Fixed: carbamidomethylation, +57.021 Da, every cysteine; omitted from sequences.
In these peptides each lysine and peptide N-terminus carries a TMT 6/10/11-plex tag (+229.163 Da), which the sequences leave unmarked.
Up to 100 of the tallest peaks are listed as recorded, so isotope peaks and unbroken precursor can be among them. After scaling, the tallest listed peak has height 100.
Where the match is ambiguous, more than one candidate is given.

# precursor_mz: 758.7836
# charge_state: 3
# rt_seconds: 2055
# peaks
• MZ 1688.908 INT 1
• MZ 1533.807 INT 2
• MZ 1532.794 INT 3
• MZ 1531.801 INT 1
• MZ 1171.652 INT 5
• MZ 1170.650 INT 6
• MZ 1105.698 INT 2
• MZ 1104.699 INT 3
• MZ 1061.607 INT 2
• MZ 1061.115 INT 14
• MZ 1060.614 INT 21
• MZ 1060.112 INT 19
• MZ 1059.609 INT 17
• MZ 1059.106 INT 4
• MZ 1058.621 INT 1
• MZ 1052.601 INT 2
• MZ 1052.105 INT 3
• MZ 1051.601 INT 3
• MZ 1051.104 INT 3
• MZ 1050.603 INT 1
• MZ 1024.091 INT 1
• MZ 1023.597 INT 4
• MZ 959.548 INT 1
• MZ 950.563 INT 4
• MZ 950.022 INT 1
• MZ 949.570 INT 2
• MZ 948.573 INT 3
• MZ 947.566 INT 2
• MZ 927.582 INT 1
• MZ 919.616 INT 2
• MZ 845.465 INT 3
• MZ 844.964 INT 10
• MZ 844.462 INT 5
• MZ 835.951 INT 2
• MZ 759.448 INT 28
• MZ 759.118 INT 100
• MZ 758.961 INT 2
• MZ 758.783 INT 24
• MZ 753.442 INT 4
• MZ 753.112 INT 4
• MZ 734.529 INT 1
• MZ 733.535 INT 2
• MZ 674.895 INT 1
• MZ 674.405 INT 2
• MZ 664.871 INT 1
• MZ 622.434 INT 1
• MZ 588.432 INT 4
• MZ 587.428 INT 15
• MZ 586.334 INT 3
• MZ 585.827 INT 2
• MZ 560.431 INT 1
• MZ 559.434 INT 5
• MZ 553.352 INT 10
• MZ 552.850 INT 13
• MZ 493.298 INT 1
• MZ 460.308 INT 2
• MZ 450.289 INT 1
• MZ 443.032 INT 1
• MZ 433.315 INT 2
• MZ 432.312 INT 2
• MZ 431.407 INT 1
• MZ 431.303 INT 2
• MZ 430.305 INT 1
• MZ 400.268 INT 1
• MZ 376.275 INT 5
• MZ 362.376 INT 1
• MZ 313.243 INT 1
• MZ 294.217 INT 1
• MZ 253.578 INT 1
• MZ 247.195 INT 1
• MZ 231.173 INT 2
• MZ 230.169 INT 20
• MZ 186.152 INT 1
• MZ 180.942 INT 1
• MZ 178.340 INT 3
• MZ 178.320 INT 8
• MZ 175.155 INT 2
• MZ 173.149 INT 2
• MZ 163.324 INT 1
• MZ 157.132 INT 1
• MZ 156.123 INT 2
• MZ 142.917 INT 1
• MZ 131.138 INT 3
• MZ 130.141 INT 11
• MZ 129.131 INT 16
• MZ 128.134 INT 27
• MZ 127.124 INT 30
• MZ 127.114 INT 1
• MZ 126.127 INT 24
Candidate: KPNEGADGQWKK
Assignment confidence: very high, 99%
Chemical formula: C91[13C]16H172N22[15N]4O27
Theoretical neutral mass: 2273.3303 Da
Intensity explained: 48%
Backbone bonds with an ion: 6 of 11
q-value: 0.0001
Protein: SERPINE1 mRNA-binding protein 1 (SERBP1, Q8NC51)
Residues: 310-321
Taxon: Homo sapiens
Labelled peaks: 127.124: reporter | 128.134: reporter | 126.127: reporter | 758.783: prec+++ | 230.169: tag ion | 129.131: reporter | 587.428: b1 | 552.850: y5++ | 130.141: reporter | 553.352: y5++ isotope | 844.964: y11++ isotope | 1170.650: b7 | 1171.652: b7 isotope | 844.462: y11++ | 559.434: a1 | 376.275: y1 | 753.442: prec-NH3+++ isotope | 753.112: prec-NH3+++ | 588.432: b1 isotope | 131.138: reporter | 845.465: y11++ 2nd isotope | 1104.699: y5 | 586.334: b7++ isotope | 585.827: b7++ | 919.616: y3 | 1105.698: y5 isotope | 835.951: y11-NH3++ | 674.405: y8++ | 231.173: tag ion isotope | 460.308: y3++ | 733.535: y2 | 950.022: b11++ | 294.217: b1++ | 927.582: b4

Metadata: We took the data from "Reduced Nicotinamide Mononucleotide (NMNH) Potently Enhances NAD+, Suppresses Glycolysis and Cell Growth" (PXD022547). The sample comes from Homo sapiens. Digestion was done with trypsin. MS instrument: Orbitrap Fusion Lumos | fragmentation: HCD.